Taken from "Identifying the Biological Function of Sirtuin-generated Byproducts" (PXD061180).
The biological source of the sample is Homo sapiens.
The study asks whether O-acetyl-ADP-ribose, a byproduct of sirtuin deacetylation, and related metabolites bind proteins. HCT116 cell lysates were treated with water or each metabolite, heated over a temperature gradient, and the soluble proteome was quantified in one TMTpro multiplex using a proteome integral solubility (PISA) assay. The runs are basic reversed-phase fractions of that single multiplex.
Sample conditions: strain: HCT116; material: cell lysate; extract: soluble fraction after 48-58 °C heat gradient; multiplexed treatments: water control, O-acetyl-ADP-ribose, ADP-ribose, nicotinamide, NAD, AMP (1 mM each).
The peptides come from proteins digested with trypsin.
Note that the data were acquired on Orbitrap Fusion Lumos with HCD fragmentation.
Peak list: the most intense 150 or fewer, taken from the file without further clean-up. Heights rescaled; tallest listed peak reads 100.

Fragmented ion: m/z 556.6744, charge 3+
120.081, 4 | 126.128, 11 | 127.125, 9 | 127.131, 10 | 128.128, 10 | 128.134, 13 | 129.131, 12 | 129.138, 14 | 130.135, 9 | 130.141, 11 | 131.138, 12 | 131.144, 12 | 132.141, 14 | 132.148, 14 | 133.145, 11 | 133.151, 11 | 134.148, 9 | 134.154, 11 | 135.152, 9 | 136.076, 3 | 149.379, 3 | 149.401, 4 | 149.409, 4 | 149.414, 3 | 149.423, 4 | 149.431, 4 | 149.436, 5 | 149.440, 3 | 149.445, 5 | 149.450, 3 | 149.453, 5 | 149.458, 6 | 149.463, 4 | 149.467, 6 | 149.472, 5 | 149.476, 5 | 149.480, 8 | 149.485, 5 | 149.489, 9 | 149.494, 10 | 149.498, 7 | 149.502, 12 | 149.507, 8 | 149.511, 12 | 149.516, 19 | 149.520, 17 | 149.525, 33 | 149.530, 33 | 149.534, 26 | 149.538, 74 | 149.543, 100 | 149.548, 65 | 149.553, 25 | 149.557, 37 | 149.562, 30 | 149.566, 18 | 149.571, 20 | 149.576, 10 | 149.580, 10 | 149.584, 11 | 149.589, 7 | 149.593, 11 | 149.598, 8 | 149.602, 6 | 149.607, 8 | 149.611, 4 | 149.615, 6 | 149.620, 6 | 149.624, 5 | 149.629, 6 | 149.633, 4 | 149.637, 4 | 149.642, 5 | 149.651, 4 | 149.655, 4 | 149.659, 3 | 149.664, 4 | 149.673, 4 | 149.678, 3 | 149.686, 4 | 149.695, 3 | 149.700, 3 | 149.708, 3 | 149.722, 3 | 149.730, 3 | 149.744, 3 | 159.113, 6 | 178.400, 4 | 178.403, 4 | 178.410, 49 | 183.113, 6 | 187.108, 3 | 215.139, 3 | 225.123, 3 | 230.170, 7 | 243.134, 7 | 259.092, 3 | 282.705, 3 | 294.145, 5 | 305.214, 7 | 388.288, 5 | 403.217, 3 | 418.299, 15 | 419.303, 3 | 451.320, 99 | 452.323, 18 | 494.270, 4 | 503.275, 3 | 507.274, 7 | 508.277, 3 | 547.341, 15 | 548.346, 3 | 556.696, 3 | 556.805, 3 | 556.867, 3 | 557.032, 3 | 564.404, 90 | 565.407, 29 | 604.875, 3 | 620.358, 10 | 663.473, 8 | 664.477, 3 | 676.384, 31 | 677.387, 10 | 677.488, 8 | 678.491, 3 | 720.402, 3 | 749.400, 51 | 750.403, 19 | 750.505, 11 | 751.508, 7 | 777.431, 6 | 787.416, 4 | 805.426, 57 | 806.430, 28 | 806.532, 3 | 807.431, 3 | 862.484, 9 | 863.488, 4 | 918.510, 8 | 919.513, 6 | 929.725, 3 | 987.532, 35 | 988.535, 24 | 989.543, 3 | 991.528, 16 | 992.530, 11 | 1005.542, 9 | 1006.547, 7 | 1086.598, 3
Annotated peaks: y1 451.320; y2 564.404; y2²⁺ 282.705; y3 663.473; y4 750.505; b1 418.299; b2 547.341; b3 676.384; b4 805.426; b5 918.510; b6 1005.542; b4-H2O 787.416; b6-H2O 987.532; b7-H2O 1086.598; a4 777.431; cleaved tag 305.214; reporter 126.128; reporter 127.125; reporter 127.131; reporter 128.128; reporter 128.134; reporter 129.131; reporter 129.138; reporter 130.135; reporter 130.141; reporter 131.138; reporter 131.144; reporter 132.141; reporter 132.148; reporter 133.145; reporter 133.151; reporter 134.148; reporter 134.154; reporter 135.152; b1 M+1 419.303; y1 M+1 452.323; b2 M+1 548.346; y2 M+1 565.407; y3 M+1 664.477; b3 M+1 677.387; y4 M+1 751.508; b4 M+1 806.430; b4 M+2 807.431; b5 M+1 919.513; b6-H2O M+1 988.535; b6-H2O M+2 989.543; b6 M+1 1006.547
Possible sequences:
- (tmtpro)-LEEELSVLK(tmtpro), firm, 99%
Modifications: a TMTpro tag on the N-terminus and a TMTpro tag on K9 | Elemental formula: C63[13C]14H132N12[15N]4O23 | Monoisotopic mass: 1667.0002 Da | Share of listed intensity explained: 41% | Bond coverage: 8 of 8 | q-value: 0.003 | Protein: Golgin subfamily A member 4 (GOLGA4, Q13439) | Location: 703-711 | Organism: Homo sapiens | Observed mass: 1667.001 Da